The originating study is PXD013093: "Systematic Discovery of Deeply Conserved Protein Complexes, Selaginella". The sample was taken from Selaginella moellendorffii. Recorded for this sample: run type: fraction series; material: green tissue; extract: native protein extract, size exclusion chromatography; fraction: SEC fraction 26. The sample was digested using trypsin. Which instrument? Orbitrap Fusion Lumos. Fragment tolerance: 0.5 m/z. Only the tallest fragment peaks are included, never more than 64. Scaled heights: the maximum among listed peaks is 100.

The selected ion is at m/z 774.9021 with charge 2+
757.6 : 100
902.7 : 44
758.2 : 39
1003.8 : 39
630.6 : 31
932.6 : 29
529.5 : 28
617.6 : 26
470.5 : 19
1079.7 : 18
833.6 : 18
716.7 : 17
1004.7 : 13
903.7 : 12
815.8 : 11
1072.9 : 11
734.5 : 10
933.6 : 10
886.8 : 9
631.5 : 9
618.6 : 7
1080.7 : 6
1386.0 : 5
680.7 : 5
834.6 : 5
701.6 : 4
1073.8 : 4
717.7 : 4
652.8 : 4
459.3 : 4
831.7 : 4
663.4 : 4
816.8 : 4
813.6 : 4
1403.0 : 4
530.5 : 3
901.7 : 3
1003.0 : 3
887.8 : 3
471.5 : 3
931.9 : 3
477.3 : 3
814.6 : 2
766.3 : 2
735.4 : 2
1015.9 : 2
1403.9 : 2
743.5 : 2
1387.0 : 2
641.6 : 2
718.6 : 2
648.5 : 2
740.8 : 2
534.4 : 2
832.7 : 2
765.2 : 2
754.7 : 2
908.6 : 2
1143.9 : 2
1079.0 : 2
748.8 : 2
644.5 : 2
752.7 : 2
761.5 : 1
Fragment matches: 470.5 [y4], 617.6 [y5 +F], 716.7 [y6 +V], 815.8 [y7 +V], 886.8 [y8 +A], 1015.9 [y9 +E], 1072.9 [y10 +G], 680.7 [y13++ +ESA], 477.3 [b4], 534.4 [b5 +G], 663.4 [b6 +E], 734.5 [b7 +A], 833.6 [b8 +V], 932.6 [b9 +V], 1079.7 [b10 +F], 1403.0 [b13 +PLL], 459.3 [b4-H2O], 766.3 [parent-H2O++], 471.5 [y4 isotope], 618.6 [y5 isotope], 717.7 [y6 isotope], 735.4 [b7 isotope], 816.8 [y7 isotope], 834.6 [b8 isotope], 887.8 [y8 isotope], 933.6 [b9 isotope], 1073.8 [y10 isotope], 1080.7 [b10 isotope], 1403.9 [b13 isotope]
Proposed peptide: (ac)-M(ox)ESAGEAVVFPLLK - 99%
Calculated monoisotopic mass: 1547.7905 Da
Explained intensity: 39%
Bond coverage: 9 of 13
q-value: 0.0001
Neutral mass: 1547.790 Da